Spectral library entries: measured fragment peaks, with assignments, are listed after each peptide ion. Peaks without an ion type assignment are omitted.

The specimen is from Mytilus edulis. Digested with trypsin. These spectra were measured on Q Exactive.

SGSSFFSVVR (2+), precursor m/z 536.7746
m=607.354;h=10000 "y5"
m=460.287;h=5352 "y4"
m=754.422;h=5303 "y6"
m=841.454;h=4021 "y7"
m=145.060;h=3718 "b2"
m=120.081;h=3113 "imm. F"
m=175.118;h=2457 "y1"
m=214.082;h=1803 "b3-H2O"
m=117.066;h=1464 "a2"
m=928.484;h=1432 "y8"
m=301.114;h=1130 "b4-H2O"
m=232.092;h=1111 "b3"
m=207.112;h=1103 "internal SF-CO"
m=304.129;h=1091 "internal SSF-H2O"
m=274.187;h=1058 "y2"
m=235.107;h=952 "internal SF"
m=373.255;h=764 "y3"
m=257.159;h=734 "y2-NH3"
m=157.060;h=444 "internal SS-H2O"
m=204.097;h=440 "a3"
m=147.076;h=432 "internal SS-CO"
m=985.498;h=412 "y9"
m=823.436;h=338 "y7-H2O"
m=158.092;h=328 "y1-NH3"
m=448.183;h=325 "b5-H2O"
m=590.332;h=319 "y5-NH3"
m=382.175;h=307 "internal SFF"
m=356.226;h=288 "y3-NH3"
m=364.165;h=190 "internal SFF-H2O"
m=322.139;h=182 "internal SSF"
m=175.071;h=181 "internal SS"
m=484.254;h=177 "y9-H2O++"
Reliability: confident, 99%

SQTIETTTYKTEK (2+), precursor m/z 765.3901
m=129.102;h=10000 "y1-H2O"
m=216.098;h=8684 "b2"
m=147.112;h=7069 "y1"
m=130.086;h=6411 "y1-NH3"
m=1100.550;h=5566 "y9"
m=1314.672;h=3999 "y11"
m=299.136;h=2315 "b3-H2O"
m=1082.539;h=2111 "y9-H2O"
m=136.076;h=2073 "imm. Y"
m=971.501;h=1779 "y8"
m=317.145;h=1418 "b3"
m=870.459;h=1298 "y7"
m=258.145;h=1262 "y2-H2O"
Reliability: confident, 99%

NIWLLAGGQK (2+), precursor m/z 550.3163
m=86.096;h=10000 "imm. L/I"
m=200.138;h=5659 "a2"
m=872.495;h=2754 "y8"
m=129.102;h=2529 "y1-H2O"
m=84.081;h=2427 "imm. K-NH3"
m=573.333;h=1888 "y6"
m=159.091;h=1755 "imm. W"
m=84.044;h=1655 "imm. Q-NH3"
m=686.416;h=1637 "y7"
m=460.250;h=1582 "y5"
m=147.112;h=1206 "y1"
m=389.213;h=1072 "y4"
m=228.133;h=1053 "b2"
m=130.086;h=959 "y1-NH3"
m=272.173;h=824 "internal IW-CO"
m=300.168;h=762 "internal IW"
m=332.190;h=552 "y3"
m=101.071;h=534 "imm. Q"
m=87.055;h=477 "a1"
m=414.209;h=316 "b3"
m=157.133;h=244 "internal LA-CO"
m=258.143;h=210 "y2-NH3"
m=510.263;h=202 "b4-NH3"
m=185.128;h=196 "internal LA"
m=129.066;h=189 "internal AG"
Reliability: confident, 99%

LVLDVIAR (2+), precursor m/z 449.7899
m=86.097;h=10000 "imm. L/I"
m=185.165;h=7656 "a2"
m=686.418;h=6953 "y6"
m=72.081;h=3804 "imm. V"
m=458.307;h=3320 "y4"
m=573.334;h=3074 "y5"
m=213.159;h=2375 "b2"
m=175.119;h=1241 "y1"
m=328.186;h=1028 "internal VLD"
m=785.486;h=761 "y7"
m=359.238;h=757 "y3"
m=246.155;h=369 "y2"
m=201.123;h=297 "internal LD-CO"
m=441.274;h=296 "b4"
m=229.128;h=289 "y2-NH3"
m=342.213;h=269 "y3-NH3"
m=158.092;h=265 "y1-NH3"
m=229.117;h=233 "internal LD"
m=215.103;h=180 "internal DV"
m=112.087;h=114 "imm. R-NH3"
Reliability: confident, 99%

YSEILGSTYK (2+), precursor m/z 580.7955
m=86.096;h=10000 "imm. L/I"
m=136.075;h=9111 "imm. Y"
m=84.081;h=5986 "imm. K-NH3"
m=129.102;h=5879 "y1-H2O"
m=147.112;h=2805 "y1"
m=84.044;h=2632 "imm. E-H2O"
m=102.055;h=2625 "imm. E"
m=668.360;h=2068 "y6"
m=555.272;h=2042 "y5"
m=130.086;h=2014 "y1-NH3"
m=223.106;h=1231 "a2"
m=362.132;h=1211 "b3-H2O"
m=258.143;h=1106 "internal LGS"
m=910.480;h=1019 "y8"
m=233.090;h=961 "b2-H2O"
m=310.173;h=906 "y2"
m=781.434;h=906 "y7"
m=380.144;h=793 "b3"
m=997.508;h=766 "y9"
m=251.102;h=422 "b2"
m=490.248;h=401 "y9-H2O++"
Reliability: confident, 99%